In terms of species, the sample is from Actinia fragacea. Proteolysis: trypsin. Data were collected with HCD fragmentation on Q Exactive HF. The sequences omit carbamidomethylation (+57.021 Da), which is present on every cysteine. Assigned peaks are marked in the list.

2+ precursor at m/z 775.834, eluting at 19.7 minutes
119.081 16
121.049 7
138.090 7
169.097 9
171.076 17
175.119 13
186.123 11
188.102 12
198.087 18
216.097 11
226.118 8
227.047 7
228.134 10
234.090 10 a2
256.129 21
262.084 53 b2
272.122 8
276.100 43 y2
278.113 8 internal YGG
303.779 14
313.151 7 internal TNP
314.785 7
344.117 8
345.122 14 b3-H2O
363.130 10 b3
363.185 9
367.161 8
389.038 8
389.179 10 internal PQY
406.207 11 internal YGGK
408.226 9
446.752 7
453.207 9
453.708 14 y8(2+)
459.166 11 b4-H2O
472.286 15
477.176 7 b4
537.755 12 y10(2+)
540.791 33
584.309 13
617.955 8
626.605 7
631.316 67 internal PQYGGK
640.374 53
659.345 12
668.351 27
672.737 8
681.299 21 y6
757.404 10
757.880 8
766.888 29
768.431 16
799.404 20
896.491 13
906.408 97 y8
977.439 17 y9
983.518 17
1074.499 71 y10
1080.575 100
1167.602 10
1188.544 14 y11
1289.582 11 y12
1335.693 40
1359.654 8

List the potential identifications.
TCTNPAPQYGGKPC (high)